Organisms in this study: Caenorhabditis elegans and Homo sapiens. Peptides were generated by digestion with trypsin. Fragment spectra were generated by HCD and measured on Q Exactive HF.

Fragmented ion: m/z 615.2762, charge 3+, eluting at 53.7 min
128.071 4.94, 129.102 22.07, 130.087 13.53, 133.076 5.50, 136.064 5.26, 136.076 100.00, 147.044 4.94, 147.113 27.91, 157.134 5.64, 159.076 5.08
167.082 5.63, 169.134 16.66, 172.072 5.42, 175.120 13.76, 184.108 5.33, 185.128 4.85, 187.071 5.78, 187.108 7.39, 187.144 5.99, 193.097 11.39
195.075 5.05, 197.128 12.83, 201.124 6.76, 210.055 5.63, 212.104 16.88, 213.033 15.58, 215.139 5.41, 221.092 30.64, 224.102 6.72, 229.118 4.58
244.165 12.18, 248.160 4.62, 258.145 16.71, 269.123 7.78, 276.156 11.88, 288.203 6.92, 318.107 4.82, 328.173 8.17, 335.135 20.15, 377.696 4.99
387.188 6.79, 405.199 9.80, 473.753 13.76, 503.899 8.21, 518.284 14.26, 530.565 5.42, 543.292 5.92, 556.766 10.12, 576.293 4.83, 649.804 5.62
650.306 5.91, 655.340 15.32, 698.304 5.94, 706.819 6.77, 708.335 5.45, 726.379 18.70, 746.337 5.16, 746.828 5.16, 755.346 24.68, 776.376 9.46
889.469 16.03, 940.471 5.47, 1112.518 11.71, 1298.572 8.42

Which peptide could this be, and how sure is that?
YGNPNGEGDDVAHLEEK 99%

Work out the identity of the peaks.
Imm-Y = 136.076, b2 = 221.092, y1 = 147.113, y14^2 = 755.346, y1-H2O = 129.102, b3 = 335.135, y6 = 726.379, int(NP) = 212.104, y2-H2O = 258.145, y5 = 655.340, y4 = 518.284, y1-NH3 = 130.087, y2 = 276.156, y10 = 1112.518, a2 = 193.097, y10^2 = 556.766, y3 = 405.199, y14^3 = 503.899, y5^2 = 328.173, int(GNP) = 269.123, y3-H2O = 387.188, y13^2 = 706.819, y13-NH3^2 = 698.304, y12^2 iso1 = 650.306, int(GE) = 187.071, y12^2 = 649.804, y8 = 940.471, int(GN) = 172.072, int(NP-CO) = 184.108, y14-H2O^2 = 746.337, y14-NH3^2 = 746.828, int(GE-CO) = 159.076, b3-NH3 = 318.107